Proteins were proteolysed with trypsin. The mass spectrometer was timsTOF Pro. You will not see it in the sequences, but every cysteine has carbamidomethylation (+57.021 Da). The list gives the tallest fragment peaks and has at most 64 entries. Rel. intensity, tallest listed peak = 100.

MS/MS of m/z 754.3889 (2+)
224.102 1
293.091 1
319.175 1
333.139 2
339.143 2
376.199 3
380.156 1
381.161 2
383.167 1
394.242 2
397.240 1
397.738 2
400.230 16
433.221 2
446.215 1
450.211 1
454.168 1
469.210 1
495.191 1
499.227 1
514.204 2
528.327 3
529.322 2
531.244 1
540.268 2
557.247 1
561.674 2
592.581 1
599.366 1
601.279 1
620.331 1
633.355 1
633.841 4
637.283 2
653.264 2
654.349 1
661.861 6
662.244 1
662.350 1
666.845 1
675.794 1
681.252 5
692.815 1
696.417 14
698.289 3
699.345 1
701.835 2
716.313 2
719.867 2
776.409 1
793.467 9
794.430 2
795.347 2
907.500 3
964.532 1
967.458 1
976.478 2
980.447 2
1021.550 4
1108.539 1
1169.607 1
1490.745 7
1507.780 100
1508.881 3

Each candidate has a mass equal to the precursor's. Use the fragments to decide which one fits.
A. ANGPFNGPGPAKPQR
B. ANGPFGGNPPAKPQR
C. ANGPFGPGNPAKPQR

B
Matched b and y ion counts: 10 for A, 13 for B and 9 for C.

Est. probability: 0.99
Peak labels: 394.24 (internal-PPAK); 397.24 (y7 2+); 400.23 (y3); 469.21 (b5-H2O); 528.33 (y4); 599.37 (y5); 601.28 (b7); 661.86 (y13 2+); 696.42 (y6); 698.29 (b8-NH3); 793.47 (y7); 795.35 (b9-NH3); 907.50 (y8); 964.53 (y9); 980.45 (b11); 1021.55 (y10); 1108.54 (b12); 1507.78 (p)